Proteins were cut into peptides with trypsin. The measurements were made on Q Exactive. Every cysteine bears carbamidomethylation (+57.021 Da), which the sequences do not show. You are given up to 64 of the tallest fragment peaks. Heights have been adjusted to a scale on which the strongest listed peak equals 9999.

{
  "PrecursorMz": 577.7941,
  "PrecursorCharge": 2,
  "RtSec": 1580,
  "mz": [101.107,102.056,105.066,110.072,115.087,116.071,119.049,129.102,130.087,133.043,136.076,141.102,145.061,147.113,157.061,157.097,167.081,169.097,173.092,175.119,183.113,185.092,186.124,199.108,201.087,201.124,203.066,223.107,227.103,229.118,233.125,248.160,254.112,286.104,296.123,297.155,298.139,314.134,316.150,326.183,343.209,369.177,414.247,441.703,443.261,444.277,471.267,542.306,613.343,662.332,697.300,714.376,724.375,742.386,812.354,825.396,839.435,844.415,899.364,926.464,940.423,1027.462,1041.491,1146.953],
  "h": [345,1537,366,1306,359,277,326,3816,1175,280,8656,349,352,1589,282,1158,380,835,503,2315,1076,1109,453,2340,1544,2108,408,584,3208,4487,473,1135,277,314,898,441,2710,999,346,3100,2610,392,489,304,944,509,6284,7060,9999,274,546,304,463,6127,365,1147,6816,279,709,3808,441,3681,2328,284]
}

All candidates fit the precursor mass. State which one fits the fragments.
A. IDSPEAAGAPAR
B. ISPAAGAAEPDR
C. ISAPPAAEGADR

Best fit: A
Matching the b and y ions to the spectrum gives 12 for A, 3 for B and 3 for C.

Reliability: 99%
Fragment matches: 613.343 is y7 | 542.306 is y6 | 839.435 is y9 | 471.267 is y5 | 742.386 is y8 | 229.118 is b2 | 926.464 is y10 | 227.103 is int(PE) | 326.183 is y3-NH3 | 298.139 is b3-H2O | 343.209 is y3 | 199.108 is int(PE-CO) | 1041.491 is y11 | 175.119 is y1 | 201.124 is a2 | 201.087 is int(EA) | 102.056 is imm E | 157.097 is int(SP-CO) | 185.092 is int(SP) | 314.134 is int(SPE) | 296.123 is int(SPE-H2O) | 169.097 is int(AP) | 173.092 is int(EA-CO) | 414.247 is y4 | 724.375 is y8-H2O | 297.155 is int(AGAP) | 203.066 is int(DS) | 369.177 is int(PEAA) | 167.081 is int(SP-H2O) | 141.102 is int(AP-CO) | 316.150 is b3